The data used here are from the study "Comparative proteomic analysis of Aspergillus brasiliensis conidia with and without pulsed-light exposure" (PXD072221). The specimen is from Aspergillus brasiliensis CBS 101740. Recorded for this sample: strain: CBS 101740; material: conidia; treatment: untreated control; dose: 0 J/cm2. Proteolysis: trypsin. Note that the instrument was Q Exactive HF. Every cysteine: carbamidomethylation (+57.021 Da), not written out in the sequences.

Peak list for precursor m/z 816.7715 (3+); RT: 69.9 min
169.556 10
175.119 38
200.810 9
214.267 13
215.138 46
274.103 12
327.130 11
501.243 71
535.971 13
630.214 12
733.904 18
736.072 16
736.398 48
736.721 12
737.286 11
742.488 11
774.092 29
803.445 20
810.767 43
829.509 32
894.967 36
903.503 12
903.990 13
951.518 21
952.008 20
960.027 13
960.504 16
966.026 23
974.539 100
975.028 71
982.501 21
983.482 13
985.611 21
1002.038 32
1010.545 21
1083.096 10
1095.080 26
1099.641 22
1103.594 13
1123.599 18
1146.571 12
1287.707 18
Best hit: ELWTLAELTRPRPVAVDYYR, probability 0.90
Modifications: none
Molecular formula: C113H174N30O31
Error: -1.4 ppm
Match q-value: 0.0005
Organism: Aspergillus brasiliensis
Neutral mass: 2447.293 Da
Marked peaks:
- 175.119: y(1)
- 215.138: a(2)
- 501.243: y(3)
- 733.904: b(12)^2+
- 803.445: y(13)^2+
- 810.767: parent-H2O^3+
- 894.967: y(15)-NH3^2+
- 951.518: y(16)-NH3^2+
- 960.027: y(16)^2+
- 966.026: b(17)-NH3^2+
- 974.539: b(17)^2+
- 982.501: y(8)
- 1002.038: y(17)-NH3^2+
- 1010.545: y(17)^2+
- 1095.080: y(18)-NH3^2+
- 1103.594: y(18)^2+